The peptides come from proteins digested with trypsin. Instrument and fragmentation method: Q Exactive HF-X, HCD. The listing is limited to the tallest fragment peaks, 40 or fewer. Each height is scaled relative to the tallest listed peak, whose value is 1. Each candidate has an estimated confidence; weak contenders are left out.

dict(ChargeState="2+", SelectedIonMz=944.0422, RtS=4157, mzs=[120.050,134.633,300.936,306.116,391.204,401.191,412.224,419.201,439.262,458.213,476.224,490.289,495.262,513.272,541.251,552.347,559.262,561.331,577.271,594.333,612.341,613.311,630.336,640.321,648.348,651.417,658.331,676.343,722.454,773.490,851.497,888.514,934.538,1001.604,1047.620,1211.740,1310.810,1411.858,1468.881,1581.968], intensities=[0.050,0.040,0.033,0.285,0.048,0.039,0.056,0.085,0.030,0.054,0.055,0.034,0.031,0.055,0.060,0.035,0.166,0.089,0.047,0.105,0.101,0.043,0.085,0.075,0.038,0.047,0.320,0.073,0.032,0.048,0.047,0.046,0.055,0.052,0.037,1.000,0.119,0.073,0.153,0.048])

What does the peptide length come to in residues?
18 residues long.

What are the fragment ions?
490.289: y4; 561.331: y5 +A; 773.490: y7 +LV; 888.514: y8 +D; 1001.604: y9 +I; 1211.740: y11 +PI; 1310.810: y12 +V; 1411.858: y13 +T; 1468.881: y14 +G; 1581.968: y15 +L; 306.116: b3 +TGM(ox); 419.201: b4 +L; 476.224: b5 +G; 577.271: b6 +T; 676.343: b7 +V; 401.191: b4-18; 412.224: b5-64; 458.213: b5-18; 513.272: b6-64; 559.262: b6-18; 612.341: b7-64; 658.331: b7-18; 391.204: a4; 648.348: a7; 439.262: int. PIID; 552.347: int. PIIDL; 651.417: int. PIIDLV

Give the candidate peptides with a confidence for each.
TGM(ox)LGTVPIIDLVAETIK, probability 99%

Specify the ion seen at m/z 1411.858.
The peak at m/z 1411.858 is y13: the last 13 residues (TVPIIDLVAETIK), charge 1+.

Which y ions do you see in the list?
y4, y5, y7, y8, y9, y11, y12, y13, y14 and y15.

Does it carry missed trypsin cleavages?
Missed sites: 0.